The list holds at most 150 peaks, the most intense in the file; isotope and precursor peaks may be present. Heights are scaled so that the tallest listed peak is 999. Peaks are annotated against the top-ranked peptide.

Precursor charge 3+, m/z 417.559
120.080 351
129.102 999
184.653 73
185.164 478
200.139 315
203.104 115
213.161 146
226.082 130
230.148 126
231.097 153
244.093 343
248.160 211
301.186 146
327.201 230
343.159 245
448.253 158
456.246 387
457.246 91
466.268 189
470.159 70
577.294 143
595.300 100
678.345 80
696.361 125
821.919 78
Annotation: 248.160 is y2; 466.268 is y4; 595.300 is y5; 696.361 is y6; 213.161 is b2; 327.201 is b3; 456.246 is b4; 230.148 is y2-H2O; 301.186 is y3-H2O; 448.253 is y4-H2O; 577.294 is y5-H2O; 678.345 is y6-H2O; 185.164 is a2; 200.139 is int(AK); 203.104 is int(TE-CO); 226.082 is int(NE-H2O); 231.097 is int(TE); 244.093 is int(NE); 343.159 is int(VNE); 120.080 is imm(F); 457.246 is b4 isotope
Candidate: LVNEVTEFAKT
Chance of being right: 99%
Other candidates: n/a
Modifications: none
Formula: C56H91N13O19
Bond coverage: 7 of 10
Measured neutral mass: 1249.655 Da
Cleavage: one end was not made by the enzyme
Residues whose order the peaks leave open: L1-V2, F8-A9, K10-T11

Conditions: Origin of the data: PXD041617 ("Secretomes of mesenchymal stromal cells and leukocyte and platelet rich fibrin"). The sample was prepared from Homo sapiens. Experimental condition: material: L-PRF conditioned medium; extract: conditioned medium, 3 kDa ultrafiltration. Digest: trypsin. MS2 spectra: HCD, acquired on LTQ Orbitrap Elite.